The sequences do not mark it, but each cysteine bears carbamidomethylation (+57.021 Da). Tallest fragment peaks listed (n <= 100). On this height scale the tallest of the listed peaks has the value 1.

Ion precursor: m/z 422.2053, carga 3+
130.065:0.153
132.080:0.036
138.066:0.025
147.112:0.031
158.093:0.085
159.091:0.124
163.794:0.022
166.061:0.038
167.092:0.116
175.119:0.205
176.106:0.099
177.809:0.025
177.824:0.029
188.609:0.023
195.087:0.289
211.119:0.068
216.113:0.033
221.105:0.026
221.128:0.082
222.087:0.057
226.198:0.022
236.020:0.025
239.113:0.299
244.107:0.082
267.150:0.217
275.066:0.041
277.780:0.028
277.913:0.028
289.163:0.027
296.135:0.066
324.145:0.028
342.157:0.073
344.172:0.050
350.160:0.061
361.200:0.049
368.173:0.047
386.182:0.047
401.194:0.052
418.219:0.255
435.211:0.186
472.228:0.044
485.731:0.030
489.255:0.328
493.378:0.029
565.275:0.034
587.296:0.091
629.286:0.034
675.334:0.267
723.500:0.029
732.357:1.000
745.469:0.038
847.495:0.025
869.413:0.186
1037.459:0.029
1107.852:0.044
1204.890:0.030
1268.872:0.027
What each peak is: 158.093 y(1)-NH3 | 159.091 immonium W | 167.092 int. HG-CO | 175.119 y(1) | 195.087 int. HG | 211.119 int. TH-CO | 216.113 int. GW-CO | 221.105 int. TH-H2O | 239.113 int. TH | 244.107 int. GW | 267.150 a(2) | 296.135 int. THG | 344.172 y(2)-NH3 | 361.200 y(2) | 368.173 int. FTH-H2O | 386.182 int. FTH | 401.194 y(3)-NH3 | 418.219 y(3) | 435.211 y(7)++ | 472.228 y(4)-NH3 | 485.731 y(8)++ | 489.255 y(4) | 675.334 y(5) | 732.357 y(6) | 869.413 y(7)
Candidate: FFTHGWAGWR
Match confidence: 0.99
Theoretical neutral mass: 1263.5938 Da
Error: +0.2 ppm
Cleavages seen: 8 of 9
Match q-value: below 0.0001
From protein: A-kinase anchor protein 12 (Akap12, Q9WTQ5)
Species: Mus musculus

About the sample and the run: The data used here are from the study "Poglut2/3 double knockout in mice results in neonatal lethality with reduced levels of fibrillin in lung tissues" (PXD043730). Sample source (organism): Mus musculus. The proteins were cleaved with trypsin. The mass spectrometer used was Q Exactive, with HCD as the fragmentation method.